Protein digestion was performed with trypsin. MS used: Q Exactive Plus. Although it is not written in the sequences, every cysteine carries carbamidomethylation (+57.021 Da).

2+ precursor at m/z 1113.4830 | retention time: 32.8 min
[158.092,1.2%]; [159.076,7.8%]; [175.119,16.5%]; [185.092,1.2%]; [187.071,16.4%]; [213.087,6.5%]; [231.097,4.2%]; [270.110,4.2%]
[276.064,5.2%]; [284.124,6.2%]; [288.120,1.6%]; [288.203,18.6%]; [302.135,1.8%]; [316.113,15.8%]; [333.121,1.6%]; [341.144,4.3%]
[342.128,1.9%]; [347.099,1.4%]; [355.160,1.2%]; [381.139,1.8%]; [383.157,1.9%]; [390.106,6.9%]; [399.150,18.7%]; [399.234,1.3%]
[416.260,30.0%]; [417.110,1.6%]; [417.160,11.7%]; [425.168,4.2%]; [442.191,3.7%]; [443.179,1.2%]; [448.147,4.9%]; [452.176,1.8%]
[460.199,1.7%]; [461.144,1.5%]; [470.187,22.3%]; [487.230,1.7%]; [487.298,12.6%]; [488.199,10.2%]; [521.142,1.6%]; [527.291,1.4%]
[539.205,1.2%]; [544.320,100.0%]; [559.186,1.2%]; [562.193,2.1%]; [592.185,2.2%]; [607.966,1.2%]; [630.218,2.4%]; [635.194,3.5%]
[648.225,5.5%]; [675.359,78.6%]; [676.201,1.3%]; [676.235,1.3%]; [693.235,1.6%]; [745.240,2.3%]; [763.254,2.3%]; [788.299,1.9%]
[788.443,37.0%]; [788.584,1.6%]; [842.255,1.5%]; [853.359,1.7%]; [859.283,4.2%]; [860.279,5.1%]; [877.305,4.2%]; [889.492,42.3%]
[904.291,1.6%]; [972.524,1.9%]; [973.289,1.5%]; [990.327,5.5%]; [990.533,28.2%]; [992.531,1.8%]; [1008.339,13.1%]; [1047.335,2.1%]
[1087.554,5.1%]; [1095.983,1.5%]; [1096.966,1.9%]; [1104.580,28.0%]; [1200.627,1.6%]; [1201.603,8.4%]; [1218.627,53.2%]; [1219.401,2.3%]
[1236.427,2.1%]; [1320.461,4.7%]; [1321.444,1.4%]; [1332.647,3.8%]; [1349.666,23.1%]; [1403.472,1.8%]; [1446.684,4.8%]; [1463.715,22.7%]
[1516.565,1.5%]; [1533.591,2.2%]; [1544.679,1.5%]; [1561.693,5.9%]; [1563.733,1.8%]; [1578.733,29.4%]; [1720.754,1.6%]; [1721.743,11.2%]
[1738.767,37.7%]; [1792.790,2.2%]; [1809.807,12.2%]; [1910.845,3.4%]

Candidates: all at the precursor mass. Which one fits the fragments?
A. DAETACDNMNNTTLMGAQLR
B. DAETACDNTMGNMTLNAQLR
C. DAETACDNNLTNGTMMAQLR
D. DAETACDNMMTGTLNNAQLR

Option A. Matching b and y ions: 26 for A, 17 for B, 17 for C and 19 for D.

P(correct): 99%
Explained peaks:
mz,ion
175.119,y1
288.203,y2
416.260,y3
487.298,y4
544.320,y5
675.359,y6
788.443,y7
889.492,y8
990.533,y9
1104.580,y10
1218.627,y11
1349.666,y12
1463.715,y13
1578.733,y14
1738.767,y15
1809.807,y16
1910.845,y17
187.071,b2
316.113,b3
417.160,b4
488.199,b5
648.225,b6
763.254,b7
877.305,b8
1008.339,b9
1236.427,b11
158.092,y1-NH3
399.234,y3-NH3
527.291,y5-NH3
972.524,y9-H2O
1087.554,y10-NH3
1201.603,y11-NH3
1332.647,y12-NH3
1446.684,y13-NH3
1561.693,y14-NH3
1720.754,y15-H2O
1721.743,y15-NH3
1792.790,y16-NH3
399.150,b4-H2O
470.187,b5-H2O
630.218,b6-H2O
745.240,b7-H2O
859.283,b8-H2O
860.279,b8-NH3
990.327,b9-H2O
1219.401,b11-NH3
1533.591,b14-H2O
159.076,a2
288.120,a3
213.087,ET-H2O internal
231.097,ET internal
276.064,CD internal
284.124,AET-H2O internal
302.135,AET internal
333.121,TAC internal
347.099,ACD internal
390.106,CDN internal
448.147,TACD internal
461.144,ACDN internal